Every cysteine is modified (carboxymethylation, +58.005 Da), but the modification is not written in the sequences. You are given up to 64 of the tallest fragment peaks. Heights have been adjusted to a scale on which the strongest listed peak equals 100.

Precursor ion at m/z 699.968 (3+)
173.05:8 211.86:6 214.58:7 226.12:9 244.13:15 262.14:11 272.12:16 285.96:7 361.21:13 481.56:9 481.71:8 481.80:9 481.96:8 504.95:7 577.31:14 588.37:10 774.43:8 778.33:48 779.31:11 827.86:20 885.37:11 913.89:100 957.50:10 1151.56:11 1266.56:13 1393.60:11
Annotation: y2 262.14 | y3 361.21 | y5 588.37 | y7 774.43 | y10 1151.56 | y11 1266.56 | y13²⁺ 778.33 | y14²⁺ 827.86 | y15²⁺ 885.37 | y16²⁺ 913.89 | b2 173.05 | b3 272.12 | a3 244.13
Best match: DGVGDVCQDDFDADKVVDK
Confidence: 99%
Intensity explained: 71%
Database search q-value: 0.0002
Protein match: Cartilage oligomeric matrix protein (COMP, P49747)
Neutral mass: 2096.882 Da

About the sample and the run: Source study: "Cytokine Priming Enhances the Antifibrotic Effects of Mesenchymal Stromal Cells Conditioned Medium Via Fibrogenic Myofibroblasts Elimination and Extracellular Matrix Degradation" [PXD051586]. Derived from Homo sapiens. The study tests whether conditioned medium from human adipose-derived mesenchymal stromal cells promotes fibrosis resolution in vitro, and whether cytokine priming of the cells enhances this effect. The secreted proteome of resting and cytokine-primed stromal cell conditioned medium from four donors was profiled by label-free LC-MS/MS. Digestion: trypsin. The peptides were measured on Orbitrap Fusion.